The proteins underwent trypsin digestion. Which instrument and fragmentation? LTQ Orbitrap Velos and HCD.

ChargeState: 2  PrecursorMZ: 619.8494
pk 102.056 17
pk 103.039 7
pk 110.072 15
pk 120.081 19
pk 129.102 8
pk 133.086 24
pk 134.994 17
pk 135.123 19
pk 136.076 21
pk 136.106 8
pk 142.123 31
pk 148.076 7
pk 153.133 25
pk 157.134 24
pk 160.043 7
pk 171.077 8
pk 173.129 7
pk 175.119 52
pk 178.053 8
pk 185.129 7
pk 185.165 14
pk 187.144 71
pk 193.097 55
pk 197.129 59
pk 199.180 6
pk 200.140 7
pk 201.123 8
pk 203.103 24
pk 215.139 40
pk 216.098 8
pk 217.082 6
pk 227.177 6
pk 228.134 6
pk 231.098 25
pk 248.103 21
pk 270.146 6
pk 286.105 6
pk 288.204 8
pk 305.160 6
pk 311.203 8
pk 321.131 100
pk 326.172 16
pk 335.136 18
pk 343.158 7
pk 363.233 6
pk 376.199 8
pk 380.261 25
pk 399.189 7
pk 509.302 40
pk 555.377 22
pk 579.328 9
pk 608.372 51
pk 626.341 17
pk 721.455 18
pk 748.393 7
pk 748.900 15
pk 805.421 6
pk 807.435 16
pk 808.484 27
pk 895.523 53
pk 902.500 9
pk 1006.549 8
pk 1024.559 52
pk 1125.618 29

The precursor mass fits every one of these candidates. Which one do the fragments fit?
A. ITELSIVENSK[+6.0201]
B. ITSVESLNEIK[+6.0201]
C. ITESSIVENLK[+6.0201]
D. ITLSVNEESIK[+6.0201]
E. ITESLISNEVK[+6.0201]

Candidate C.

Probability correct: 0.99
What each peak is:
immonium E 102.056
y_1-H2O 135.123
y_1-NH3 136.106
y_1 153.133
int SI-CO 173.129
a_2 187.144
b_2-H2O 197.129
int NL-CO 200.140
int SI 201.123
int TE-CO 203.103
b_2 215.139
int ES 217.082
int NL 228.134
int TE 231.098
b_3-H2O 326.172
y_3-NH3 363.233
y_3 380.261
y_4 509.302
y_5 608.372
y_6 721.455
y_7 808.484
y_8 895.523
y_9-H2O 1006.549
y_9 1024.559
y_10 1125.618